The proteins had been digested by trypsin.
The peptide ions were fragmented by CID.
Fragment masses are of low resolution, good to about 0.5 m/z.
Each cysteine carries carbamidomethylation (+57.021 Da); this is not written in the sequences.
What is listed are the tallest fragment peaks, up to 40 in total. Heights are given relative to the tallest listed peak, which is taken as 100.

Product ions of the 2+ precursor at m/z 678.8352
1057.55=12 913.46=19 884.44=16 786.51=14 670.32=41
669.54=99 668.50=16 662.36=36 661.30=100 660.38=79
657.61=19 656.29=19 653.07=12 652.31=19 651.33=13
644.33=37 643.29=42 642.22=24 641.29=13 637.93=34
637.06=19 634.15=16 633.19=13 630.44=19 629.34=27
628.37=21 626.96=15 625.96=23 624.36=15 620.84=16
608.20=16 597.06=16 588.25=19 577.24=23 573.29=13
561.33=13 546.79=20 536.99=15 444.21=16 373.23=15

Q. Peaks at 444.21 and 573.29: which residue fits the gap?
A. With a residue mass of 129.04, glutamate (E) matches the gap of 129.08.

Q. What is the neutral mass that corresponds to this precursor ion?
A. 1355.656 Da, found by subtracting 1.00728 from the m/z and multiplying the difference by 2.

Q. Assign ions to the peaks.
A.
444.21: y4
573.29: y5 +E
786.51: y8 +AAA
1057.55: y11 +AAE
643.29: y13++ +EV
642.22: b7
913.46: b10 +AAE
624.36: b7-H2O
669.54: precursor-H2O++

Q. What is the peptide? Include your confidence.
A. AEVAAEAAAEEPAK
Probability: 99%

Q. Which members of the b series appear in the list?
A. b7 and b10.